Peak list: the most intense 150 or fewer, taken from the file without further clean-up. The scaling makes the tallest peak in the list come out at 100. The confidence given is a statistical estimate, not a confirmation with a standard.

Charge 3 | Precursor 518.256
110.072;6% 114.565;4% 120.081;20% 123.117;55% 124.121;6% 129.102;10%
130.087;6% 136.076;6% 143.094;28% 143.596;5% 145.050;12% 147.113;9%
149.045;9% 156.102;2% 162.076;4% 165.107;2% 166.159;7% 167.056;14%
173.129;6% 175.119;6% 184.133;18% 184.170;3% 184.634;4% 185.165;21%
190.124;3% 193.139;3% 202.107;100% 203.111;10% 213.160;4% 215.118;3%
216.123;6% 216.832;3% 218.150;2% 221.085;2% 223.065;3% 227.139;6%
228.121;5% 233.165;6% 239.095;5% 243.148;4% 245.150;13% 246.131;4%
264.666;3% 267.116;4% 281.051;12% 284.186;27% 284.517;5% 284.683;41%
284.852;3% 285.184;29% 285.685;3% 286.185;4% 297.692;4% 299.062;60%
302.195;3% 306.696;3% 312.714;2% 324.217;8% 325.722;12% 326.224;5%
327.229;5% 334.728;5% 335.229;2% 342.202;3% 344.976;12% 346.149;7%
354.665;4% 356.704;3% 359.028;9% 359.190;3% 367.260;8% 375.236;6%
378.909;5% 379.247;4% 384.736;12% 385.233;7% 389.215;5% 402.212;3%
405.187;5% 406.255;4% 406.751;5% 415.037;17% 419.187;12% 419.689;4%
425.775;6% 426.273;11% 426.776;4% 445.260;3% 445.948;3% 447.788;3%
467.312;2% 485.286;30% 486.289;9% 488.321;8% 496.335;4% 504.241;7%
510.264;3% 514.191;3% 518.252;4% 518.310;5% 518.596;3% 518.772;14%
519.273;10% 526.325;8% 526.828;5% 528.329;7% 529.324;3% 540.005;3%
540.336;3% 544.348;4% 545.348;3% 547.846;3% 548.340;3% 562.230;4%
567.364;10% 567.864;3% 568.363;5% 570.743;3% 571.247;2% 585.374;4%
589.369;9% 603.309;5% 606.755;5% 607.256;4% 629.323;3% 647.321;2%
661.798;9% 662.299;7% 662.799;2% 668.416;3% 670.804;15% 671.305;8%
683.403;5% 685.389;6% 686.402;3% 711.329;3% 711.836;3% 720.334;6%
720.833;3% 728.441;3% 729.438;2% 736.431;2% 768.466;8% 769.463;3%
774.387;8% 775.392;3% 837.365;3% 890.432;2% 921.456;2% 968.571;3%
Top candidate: LVSIGAEEIVDGNAK with a calcium ion in place of two protons (+37.947 Da) (unlocalised)
How sure: uncertain, 40%
Next best: none found
Neutral mass: 1551.746 Da
Peak assignments: a2 = 185.165, y13^2 = 670.804, y1-18 = 129.102, y1 = 147.113, y13-18^2 = 661.798, y13^2 M+1 = 671.305, y5 = 504.241, y13-18^2 M+1 = 662.299, y14^2 = 720.334, y1-17 = 130.087, y4 = 389.215, y6 = 603.309, b2 = 213.160, prec^3 = 518.252, y11-17^2 = 562.230, y14^2 M+1 = 720.833, y14-18^2 M+1 = 711.836, y14-18^2 = 711.329, y11^2 = 570.743, b8 = 837.365, y11^2 M+1 = 571.247, y2 = 218.150, y13-18^2 M+2 = 662.799

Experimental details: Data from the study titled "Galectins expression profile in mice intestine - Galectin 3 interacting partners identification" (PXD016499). The specimen is from Mus musculus. The protease used was trypsin. The fragmentation method was HCD.